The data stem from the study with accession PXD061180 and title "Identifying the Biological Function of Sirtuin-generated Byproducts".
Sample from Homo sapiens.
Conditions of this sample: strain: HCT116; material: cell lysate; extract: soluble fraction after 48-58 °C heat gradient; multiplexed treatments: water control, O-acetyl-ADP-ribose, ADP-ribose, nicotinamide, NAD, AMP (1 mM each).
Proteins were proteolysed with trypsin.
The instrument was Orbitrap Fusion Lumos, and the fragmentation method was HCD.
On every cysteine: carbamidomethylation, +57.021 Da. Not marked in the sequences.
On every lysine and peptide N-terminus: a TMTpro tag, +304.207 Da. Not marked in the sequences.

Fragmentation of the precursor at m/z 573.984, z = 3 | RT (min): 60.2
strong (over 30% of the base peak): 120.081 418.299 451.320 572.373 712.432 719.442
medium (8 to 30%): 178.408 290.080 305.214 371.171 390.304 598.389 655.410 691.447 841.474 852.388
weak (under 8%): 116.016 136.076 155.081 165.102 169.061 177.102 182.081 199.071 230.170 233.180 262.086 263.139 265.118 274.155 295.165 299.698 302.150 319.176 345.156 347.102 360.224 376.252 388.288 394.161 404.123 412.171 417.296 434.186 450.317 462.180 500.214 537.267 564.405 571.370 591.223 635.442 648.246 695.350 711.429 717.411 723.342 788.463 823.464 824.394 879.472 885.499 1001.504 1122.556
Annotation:
451.320 y1
598.389 y2
299.698 y2++
655.410 y3
712.432 y4
841.474 y5
1001.504 y6
418.299 b1
572.373 b3
719.442 b4
879.472 b5
1122.556 b8
823.464 y5-H2O
390.304 a1
691.447 a4
155.081 int PG
262.086 int CE-CO
290.080 int CE
302.150 int PGF
347.102 int CEG
404.123 int CEGG
462.180 int PGFC
591.223 int PGFCE
648.246 int PGFCEG
120.081 imm F
305.214 tag ion
Putative IDs:
#1 IPGFCEGGFK (99%)
PTMs: only the fixed ones
Calculated monoisotopic mass: 1718.9311 Da
Matched intensity: 76%
Organism: Homo sapiens
Observed mass: 1718.930 Da